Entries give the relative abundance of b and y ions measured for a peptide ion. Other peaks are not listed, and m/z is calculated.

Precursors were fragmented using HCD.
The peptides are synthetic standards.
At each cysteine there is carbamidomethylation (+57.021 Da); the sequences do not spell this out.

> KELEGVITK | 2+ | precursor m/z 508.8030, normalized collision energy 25
888.504 100% y8 | 870.493 26% b8 | 769.445 28% b7
759.461 67% y7 | 656.361 15% b6 | 646.377 18% y6
517.334 18% y5 | 444.755 3% y8^2 | 435.750 5% b8^2
371.229 9% b3 | 361.245 10% y3 | 258.145 8% b2
248.160 32% y2 | 147.113 16% y1

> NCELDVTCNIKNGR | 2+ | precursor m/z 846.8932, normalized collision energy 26
1289.663 38% y11 | 1176.579 38% y10 | 1061.552 38% y9
962.484 100% y8 | 861.436 25% y7 | 789.872 25% y13^2
709.856 25% y12^2 | 632.234 38% b5 | 517.208 25% b4
474.278 25% y4 | 404.123 50% b3 | 346.183 25% y3
275.081 38% b2

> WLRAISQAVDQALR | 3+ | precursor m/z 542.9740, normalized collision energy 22
1025.589 3% b9 | 987.522 2% y9 | 926.521 33% b8
900.490 2% y8 | 855.484 12% b7 | 772.431 28% y7
727.425 8% b6 | 726.902 1% b13^2 | 720.918 5% y13^2
701.394 49% y6 | 670.359 4% b12^2 | 664.376 10% y12^2
640.393 11% b5 | 634.841 2% b11^2 | 602.326 100% y5
570.812 8% b10^2 | 527.309 1% b4 | 513.298 15% b9^2
494.265 3% y9^2 | 487.299 20% y4 | 463.764 49% b8^2
450.749 4% y8^2 | 428.245 22% b7^2 | 386.719 6% y7^2
364.216 3% b6^2 | 359.240 10% y3 | 351.201 19% y6^2
320.700 2% b5^2 | 301.666 7% y5^2 | 300.171 2% b2
288.203 6% y2 | 175.119 5% y1

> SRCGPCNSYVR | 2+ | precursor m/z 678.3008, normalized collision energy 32
1181.483 23% b10 | 1112.461 58% y9 | 1082.414 14% b9
952.431 47% y8 | 919.351 12% b8 | 895.409 34% y7
832.319 16% b7 | 798.356 11% y6 | 638.326 21% y5
556.734 26% y9^2 | 416.663 15% b7^2 | 244.140 31% b2
175.119 100% y1

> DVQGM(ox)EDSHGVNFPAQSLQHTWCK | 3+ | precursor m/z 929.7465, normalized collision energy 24
1432.580 33% b13 | 1355.652 50% y11 | 1241.048 17% b22^2
1223.039 100% y21^2 | 1121.011 33% y19^2 | 1097.484 17% b20^2
1059.504 17% y8 | 1056.489 17% y18^2 | 886.930 17% y15^2
859.388 33% y6 | 808.886 17% y13^2 | 751.864 33% y12^2
731.329 33% y5 | 716.794 33% b13^2 | 678.330 100% y11^2
643.259 33% b12^2 | 594.270 33% y4 | 400.183 17% b4
343.161 33% b3 | 215.103 33% b2

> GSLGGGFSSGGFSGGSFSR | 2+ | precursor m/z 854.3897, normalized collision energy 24
1533.661 1% b18 | 1450.635 23% y16 | 1446.628 1% b17
1393.613 18% y15 | 1336.592 21% y14 | 1299.560 2% b16
1279.570 24% y13 | 1212.528 2% b15 | 1155.506 2% b14
1132.502 100% y12 | 1098.485 4% b13 | 1045.470 64% y11
1011.453 7% b12 | 958.438 65% y10 | 901.416 28% y9
864.385 3% b11 | 844.395 19% y8 | 825.879 5% y18^2
807.363 3% b10 | 782.363 53% y17^2 | 750.342 8% b9
725.821 55% y16^2 | 697.326 55% y7 | 668.799 5% y14^2
663.310 12% b8 | 640.289 4% y13^2 | 610.294 31% y6
576.278 16% b7 | 566.755 3% y12^2 | 553.273 11% y5
523.239 1% y11^2 | 496.251 9% y4 | 429.209 8% b6
409.219 10% y3 | 372.188 6% b5 | 315.166 10% b4
262.151 13% y2 | 258.145 3% b3 | 175.119 8% y1
145.061 1% b2